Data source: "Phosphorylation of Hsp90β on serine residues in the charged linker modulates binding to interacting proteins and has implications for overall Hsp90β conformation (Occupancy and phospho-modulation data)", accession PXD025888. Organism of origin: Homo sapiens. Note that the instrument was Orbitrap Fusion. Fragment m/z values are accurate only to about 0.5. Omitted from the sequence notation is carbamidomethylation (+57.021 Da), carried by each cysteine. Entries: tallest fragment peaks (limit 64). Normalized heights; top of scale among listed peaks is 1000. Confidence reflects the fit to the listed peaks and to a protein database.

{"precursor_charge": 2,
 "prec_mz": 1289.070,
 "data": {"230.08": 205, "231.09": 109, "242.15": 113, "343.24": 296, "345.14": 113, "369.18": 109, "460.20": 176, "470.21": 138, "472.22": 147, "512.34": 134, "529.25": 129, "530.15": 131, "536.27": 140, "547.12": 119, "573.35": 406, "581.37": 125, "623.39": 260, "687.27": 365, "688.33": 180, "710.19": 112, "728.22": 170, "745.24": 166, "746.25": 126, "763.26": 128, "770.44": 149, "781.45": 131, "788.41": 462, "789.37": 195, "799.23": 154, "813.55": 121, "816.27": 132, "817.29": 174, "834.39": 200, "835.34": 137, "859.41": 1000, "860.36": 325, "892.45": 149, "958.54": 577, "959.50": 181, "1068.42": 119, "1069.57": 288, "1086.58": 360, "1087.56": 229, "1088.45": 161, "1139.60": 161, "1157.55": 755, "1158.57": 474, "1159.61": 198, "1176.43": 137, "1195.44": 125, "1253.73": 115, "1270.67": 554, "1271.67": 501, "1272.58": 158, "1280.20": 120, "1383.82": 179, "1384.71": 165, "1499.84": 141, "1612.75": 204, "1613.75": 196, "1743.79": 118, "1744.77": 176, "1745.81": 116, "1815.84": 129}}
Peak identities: 242.15 y2 +SK[+8.0142], 343.24 y3 +T, 472.22 y4 +E, 573.35 y5 +T, 687.27 y6 +N, 788.41 y7 +T, 859.41 y8 +A, 958.54 y9 +V, 1086.58 y10 +Q, 1157.55 y11 +A, 1270.67 y12 +L, 1383.82 y13 +I, 1612.75 y15 +ND, 1743.79 y16 +M, 230.08 b2 +ND, 345.14 b3 +D, 460.20 b4 +D, 547.12 b5 +S, 763.26 b7 +SE, 834.39 b8 +A, 770.44 y7-H2O, 1069.57 y10-NH3, 1139.60 y11-H2O, 1253.73 y12-NH3, 529.25 b5-H2O, 530.15 b5-NH3, 745.24 b7-H2O, 816.27 b8-H2O, 817.29 b8-NH3, 1176.43 b11-H2O, 1280.20 p-H2O^2+, 688.33 y6 M+1, 789.37 y7 M+1, 835.34 b8 M+1, 860.36 y8 M+1, 959.50 y9 M+1, 1087.56 y10 M+1, 1158.57 y11 M+1, 1271.67 y12 M+1, 1384.71 y13 M+1, 1613.75 y15 M+1
Possible identities:
- NDDDSSEAMNDILAQVATNTETSK[+8.0142], probability 0.99
Modifications: a heavy SILAC label on K24
Elemental formula: C95[13C]6H165N27[15N]2O47S
Calculated mass: 2576.1275 Da
Intensity explained: 77%
Protein match: AP-1 complex subunit gamma-1 (AP1G1, O43747)
Residues: 259-282
Organism: Homo sapiens